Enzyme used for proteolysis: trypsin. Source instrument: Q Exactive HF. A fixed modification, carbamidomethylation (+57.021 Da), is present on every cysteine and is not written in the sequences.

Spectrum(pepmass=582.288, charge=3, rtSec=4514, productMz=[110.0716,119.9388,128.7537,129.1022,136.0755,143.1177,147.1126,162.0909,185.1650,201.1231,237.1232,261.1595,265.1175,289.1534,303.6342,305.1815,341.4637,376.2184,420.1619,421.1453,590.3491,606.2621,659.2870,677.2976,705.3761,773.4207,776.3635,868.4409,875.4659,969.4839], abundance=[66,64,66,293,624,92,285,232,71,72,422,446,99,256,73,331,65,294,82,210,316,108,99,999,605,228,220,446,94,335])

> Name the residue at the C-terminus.
K, that is, lysine.

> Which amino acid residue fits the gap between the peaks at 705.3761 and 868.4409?
The difference is 163.0648, which corresponds to tyrosine (Y), residue mass 163.0633.

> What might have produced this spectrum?
QGHDPAAVTYDTIASAK
Confidence in the match: 99%

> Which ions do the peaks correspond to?
imm. H 110.0716, y1-H2O 129.1022, imm. Y 136.0755, y1 147.1126, y2-NH3 201.1231, internal TY-CO 237.1232, internal TY 265.1175, b6^2 303.6342, y3 305.1815, y4 376.2184, b4-H2O 420.1619, b4-NH3 421.1453, y6 590.3491, b6 606.2621, b7-H2O 659.2870, b7 677.2976, y7 705.3761, b8 776.3635, y8 868.4409, y9 969.4839

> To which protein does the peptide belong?
Signal recognition particle receptor FtsY (ftsY, B9L6D4, Nautilia profundicola), residues 147 to 163.

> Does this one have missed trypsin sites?
Zero.

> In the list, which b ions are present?
b6, b7 and b8.